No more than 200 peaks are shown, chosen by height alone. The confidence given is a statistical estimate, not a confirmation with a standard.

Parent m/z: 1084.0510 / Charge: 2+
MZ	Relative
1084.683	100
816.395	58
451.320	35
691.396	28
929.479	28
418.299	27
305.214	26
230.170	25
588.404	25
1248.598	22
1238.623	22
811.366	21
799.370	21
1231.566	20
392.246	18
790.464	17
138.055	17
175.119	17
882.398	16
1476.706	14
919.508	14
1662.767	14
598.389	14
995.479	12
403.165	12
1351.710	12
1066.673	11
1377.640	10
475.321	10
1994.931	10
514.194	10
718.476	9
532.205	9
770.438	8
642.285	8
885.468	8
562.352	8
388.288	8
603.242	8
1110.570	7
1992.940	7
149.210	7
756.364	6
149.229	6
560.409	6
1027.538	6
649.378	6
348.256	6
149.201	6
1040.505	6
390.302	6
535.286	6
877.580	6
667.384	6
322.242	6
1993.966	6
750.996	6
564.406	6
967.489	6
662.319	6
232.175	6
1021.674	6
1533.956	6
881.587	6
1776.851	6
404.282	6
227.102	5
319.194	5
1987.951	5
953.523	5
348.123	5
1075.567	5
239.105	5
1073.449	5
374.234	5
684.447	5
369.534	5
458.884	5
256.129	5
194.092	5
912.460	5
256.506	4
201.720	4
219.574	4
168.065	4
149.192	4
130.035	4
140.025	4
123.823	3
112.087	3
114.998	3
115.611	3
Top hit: (+304.21)-SLGEVEW(+3.99)ELPGSGSQQR
Probability correct: 90%
Modifications: a TMTpro tag on the N-terminus and oxidation to kynurenine on W7
Calculated monoisotopic mass: 2166.0878 Da
Share of listed intensity explained: 36%
Backbone bonds with an ion: 10 of 16
Organism: Mus musculus
Annotated peaks:
  112.087 Imm-R-NH3
  175.119 y1
  305.214 tag ion
  392.246 b1
  562.352 b3
  662.319 y6
  691.396 b4
  790.464 b5
  799.370 y8-NH3
  816.395 y8
  912.460 y9-NH3
  919.508 b6
  929.479 y9
  1040.505 y10-H2O
  1231.566 y11-NH3
  1238.623 b8
  1248.598 y11
  1351.710 b9
  1377.640 y12
  1476.706 y13
  1662.767 y15

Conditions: The sample was taken from Mus musculus. Sample details: strain: C57BL/6J; genotype: wild type; mixed in run: ages 6, 15, 24 and 30 months. Proteolysis: trypsin. Mass spectrometer: Orbitrap Fusion Lumos.